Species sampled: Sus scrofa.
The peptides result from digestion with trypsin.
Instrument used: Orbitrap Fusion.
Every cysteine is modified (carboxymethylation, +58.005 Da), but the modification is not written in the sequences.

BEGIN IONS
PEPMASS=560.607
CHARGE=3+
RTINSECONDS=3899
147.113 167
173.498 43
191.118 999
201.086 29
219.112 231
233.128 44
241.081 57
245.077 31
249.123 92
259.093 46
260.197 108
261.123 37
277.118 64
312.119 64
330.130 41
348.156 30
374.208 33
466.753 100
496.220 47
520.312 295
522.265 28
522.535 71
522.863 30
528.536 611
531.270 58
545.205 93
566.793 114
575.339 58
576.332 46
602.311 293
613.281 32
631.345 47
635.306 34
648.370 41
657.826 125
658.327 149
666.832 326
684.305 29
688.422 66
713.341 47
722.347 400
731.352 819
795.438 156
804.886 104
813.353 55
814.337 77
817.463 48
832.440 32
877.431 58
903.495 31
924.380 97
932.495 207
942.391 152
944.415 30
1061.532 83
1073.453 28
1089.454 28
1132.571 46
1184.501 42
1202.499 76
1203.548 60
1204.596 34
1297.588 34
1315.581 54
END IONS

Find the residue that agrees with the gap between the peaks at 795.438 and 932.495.
The gap equals 137.057 and corresponds to histidine (H), which has a residue mass of 137.059.

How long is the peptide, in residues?
14 residues.

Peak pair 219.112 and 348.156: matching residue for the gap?
The interval measures 129.044 and matches glutamate (E), residue mass 129.043.

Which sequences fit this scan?
* AFEEAAEHFQPYIK	confident

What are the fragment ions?
  147.113 y1
  260.197 y2
  520.312 y4
  648.370 y5
  795.438 y6
  932.495 y7
  466.753 y7++
  1061.532 y8
  531.270 y8++
  1132.571 y9
  566.793 y9++
  602.311 y10++
  666.832 y11++
  731.352 y12++
  804.886 y13++
  219.112 b2
  348.156 b3
  631.345 y5-NH3
  522.265 y8-H2O++
  657.826 y11-H2O++
  722.347 y12-H2O++
  191.118 a2
  201.086 int EA
  233.128 int PY-CO
  241.081 int EE-H2O
  249.123 int FE-CO
  259.093 int EE
  261.123 int PY
  277.118 int FE
  312.119 int EEA-H2O
  330.130 int EEA
  374.208 int PYI
  658.327 y11-H2O++ 13C

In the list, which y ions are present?
y1, y2, y4, y5, y6, y7, y8, y9, y10, y11, y12 and y13.

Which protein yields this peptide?
Calsequestrin-2 (CASQ2, O18934), residues 74 to 87 (shared; other genes: 23).